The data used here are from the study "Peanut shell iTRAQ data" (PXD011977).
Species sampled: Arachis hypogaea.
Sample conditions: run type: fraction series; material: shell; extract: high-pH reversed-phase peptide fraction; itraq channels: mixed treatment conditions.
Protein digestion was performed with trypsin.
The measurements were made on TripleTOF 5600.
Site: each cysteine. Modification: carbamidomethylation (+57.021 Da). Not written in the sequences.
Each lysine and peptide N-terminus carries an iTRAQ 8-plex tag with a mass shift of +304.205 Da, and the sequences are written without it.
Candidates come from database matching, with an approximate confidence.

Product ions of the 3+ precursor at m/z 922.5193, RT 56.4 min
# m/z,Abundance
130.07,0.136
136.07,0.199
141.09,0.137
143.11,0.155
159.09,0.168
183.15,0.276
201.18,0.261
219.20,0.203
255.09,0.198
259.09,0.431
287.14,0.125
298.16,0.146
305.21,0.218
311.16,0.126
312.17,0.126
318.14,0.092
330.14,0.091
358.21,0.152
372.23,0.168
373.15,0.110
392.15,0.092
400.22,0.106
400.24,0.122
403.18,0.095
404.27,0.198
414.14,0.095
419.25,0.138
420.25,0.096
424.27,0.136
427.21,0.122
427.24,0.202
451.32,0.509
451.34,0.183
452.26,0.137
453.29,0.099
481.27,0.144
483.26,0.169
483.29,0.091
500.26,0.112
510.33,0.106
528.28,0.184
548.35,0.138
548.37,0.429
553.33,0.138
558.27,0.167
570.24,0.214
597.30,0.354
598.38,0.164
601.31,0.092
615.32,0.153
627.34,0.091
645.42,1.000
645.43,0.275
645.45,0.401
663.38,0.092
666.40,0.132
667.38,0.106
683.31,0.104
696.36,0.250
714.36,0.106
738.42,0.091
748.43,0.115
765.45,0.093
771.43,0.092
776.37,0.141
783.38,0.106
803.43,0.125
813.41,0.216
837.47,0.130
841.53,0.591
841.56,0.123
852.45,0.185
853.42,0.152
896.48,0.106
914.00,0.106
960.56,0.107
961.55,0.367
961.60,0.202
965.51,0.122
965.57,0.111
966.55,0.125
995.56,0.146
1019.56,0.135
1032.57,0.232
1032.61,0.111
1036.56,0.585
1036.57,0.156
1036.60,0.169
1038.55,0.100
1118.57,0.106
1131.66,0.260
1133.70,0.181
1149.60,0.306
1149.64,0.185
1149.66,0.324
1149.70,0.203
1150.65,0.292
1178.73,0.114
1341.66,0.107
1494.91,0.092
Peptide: NTFANLALPLFSMAEPVPPK
Conf.: 99%
Mods: only the fixed ones
Calculated monoisotopic mass: 2764.5447 Da
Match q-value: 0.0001
Order taken from the database: T2-F3, L6-A7, P9-E15, P16-V17
Annotated peaks:
tag ion: 305.21
internal PLF: 358.21
b1: 419.25
y1: 451.32
y2: 548.37
y3: 645.42
b3: 667.38
b4: 738.42
y5: 841.53
b5: 852.45
b7-17: 1019.56
b7: 1036.57
b8-18: 1131.66
b8: 1149.66